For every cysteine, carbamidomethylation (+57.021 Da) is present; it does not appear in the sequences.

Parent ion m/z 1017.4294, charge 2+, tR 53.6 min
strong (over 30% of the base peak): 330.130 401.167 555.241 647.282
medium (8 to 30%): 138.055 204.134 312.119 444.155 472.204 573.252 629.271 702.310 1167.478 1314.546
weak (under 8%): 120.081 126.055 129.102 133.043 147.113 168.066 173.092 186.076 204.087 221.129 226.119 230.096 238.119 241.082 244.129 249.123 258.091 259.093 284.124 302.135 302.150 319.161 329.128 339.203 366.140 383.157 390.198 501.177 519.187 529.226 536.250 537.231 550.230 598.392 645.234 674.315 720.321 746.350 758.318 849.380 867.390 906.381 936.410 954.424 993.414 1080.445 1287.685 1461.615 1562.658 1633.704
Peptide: [Formyl]-ETAAATFFSSSCVPCADGK (confidence 0.90)
Elemental formula: C85H128N22O32S2; Mass error: -3.1 ppm; Intensity explained: 89%; Backbone bonds with an ion: 17 of 18; Source protein: Inhibitor of carbonic anhydrase (Inhca, Q9DBD0); Residues: 161-179; Residues the ladder does not order: E1-T2
What each peak is: [(147.11, "y1 +K"), (204.13, "y2 +G"), (319.16, "y3 +D"), (390.20, "y4 +A"), (550.23, "y5 +C"), (647.28, "y6 +P"), (746.35, "y7 +V"), (906.38, "y8 +C"), (993.41, "y9 +S"), (1080.45, "y10 +S"), (1167.48, "y11 +S"), (1314.55, "y12 +F"), (1461.62, "y13 +F"), (1562.66, "y14 +T"), (1633.70, "y15 +A"), (259.09, "b2 +[Formyl]-ET"), (330.13, "b3 +A"), (401.17, "b4 +A"), (472.20, "b5 +A"), (573.25, "b6 +T"), (720.32, "b7 +F"), (867.39, "b8 +F"), (954.42, "b9 +S"), (129.10, "y1-H2O"), (629.27, "y6-H2O"), (241.08, "b2-H2O"), (312.12, "b3-H2O"), (383.16, "b4-H2O"), (555.24, "b6-H2O"), (702.31, "b7-H2O"), (849.38, "b8-H2O"), (936.41, "b9-H2O"), (302.14, "a3"), (173.09, "internal TA"), (221.13, "internal TF-CO"), (226.12, "internal TAA-H2O"), (230.10, "internal PC-CO"), (244.13, "internal TAA"), (249.12, "internal TF"), (258.09, "internal PC"), (329.13, "internal PCA"), (444.16, "internal PCAD"), (501.18, "internal PCADG"), (120.08, "immonium F"), (133.04, "immonium C(cam)")]

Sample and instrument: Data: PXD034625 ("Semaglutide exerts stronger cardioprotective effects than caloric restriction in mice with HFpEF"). This sample is of Mus musculus origin. The sample: material: blood plasma. Digestion was done with trypsin. Ion dissociation was performed by HCD.